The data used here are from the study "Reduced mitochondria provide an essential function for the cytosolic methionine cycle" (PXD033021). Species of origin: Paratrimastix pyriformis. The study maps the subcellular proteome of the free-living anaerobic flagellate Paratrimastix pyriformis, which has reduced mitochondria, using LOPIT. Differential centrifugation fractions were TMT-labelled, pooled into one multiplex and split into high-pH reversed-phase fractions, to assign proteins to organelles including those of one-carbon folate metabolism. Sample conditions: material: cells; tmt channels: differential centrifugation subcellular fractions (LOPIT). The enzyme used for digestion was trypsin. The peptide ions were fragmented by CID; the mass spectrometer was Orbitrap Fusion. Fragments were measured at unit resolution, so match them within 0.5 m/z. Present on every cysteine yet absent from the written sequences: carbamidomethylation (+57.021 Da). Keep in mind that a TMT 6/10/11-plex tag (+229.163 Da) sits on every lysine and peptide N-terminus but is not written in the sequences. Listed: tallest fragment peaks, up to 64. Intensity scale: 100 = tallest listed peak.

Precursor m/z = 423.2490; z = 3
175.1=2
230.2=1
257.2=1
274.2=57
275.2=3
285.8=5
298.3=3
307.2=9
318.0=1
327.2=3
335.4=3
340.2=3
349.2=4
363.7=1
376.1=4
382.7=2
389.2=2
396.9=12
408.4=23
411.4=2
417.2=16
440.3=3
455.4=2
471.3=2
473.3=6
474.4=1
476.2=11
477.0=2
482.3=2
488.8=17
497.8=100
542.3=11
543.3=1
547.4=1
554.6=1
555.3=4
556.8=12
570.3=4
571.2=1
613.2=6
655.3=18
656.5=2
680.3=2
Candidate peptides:
- LGAALHSDVR - 0.99
Modifications: only the fixed ones
Elemental formula: C52[13C]4H95N16[15N]O16
Mass error: +0.4 ppm
Protein match: Phosphoenolpyruvate synthase (PAPYR_1266, A0ABQ8UWG6)
Protein's organism: Paratrimastix pyriformis
Order not shown by the fragments: L1-A3, V9-R10
Ions assigned:
y(2)	274.2
y(3)	389.2
y(4)	476.2
y(5)	613.2
y(5)^2+	307.2
b(3)	471.3
b(4)	542.3
b(5)	655.3
b(6)^2+	396.9
b(7)^2+	440.3
b(8)^2+	497.8
b(8)-H2O^2+	488.8
parent-H2O^3+	417.2
y(4) M+1	477.0
b(4) M+1	543.3
b(5) M+1	656.5